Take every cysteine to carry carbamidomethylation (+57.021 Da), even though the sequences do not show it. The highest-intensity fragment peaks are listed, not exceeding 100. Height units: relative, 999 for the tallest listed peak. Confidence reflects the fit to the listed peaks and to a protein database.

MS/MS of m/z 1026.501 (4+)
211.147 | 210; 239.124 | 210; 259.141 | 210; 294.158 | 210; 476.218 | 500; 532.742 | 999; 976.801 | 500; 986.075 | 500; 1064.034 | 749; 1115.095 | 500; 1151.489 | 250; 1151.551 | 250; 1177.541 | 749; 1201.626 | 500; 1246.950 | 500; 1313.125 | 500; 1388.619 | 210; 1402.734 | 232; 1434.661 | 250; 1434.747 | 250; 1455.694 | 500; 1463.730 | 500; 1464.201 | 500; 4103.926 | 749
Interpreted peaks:
y10	1201.63
y19^2	1064.03
y26^2	1463.73
b10^2	532.74
b11 +I	1177.54
b21^2	1151.55
internal GHV	294.16
Call: NGHGHVNYANIPAVMYTHPEVAWTGANEEQLKEQGIK
Match confidence: weak
Measured neutral mass: 4101.975 Da

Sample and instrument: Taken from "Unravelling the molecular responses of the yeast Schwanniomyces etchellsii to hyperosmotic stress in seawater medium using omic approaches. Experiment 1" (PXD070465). Recorded for this sample: organism: Schwanniomyces etchellsii; strain: CECT 11406; material: yeast cells. Digestion enzyme: trypsin. Spectra were acquired on TripleTOF 6600+.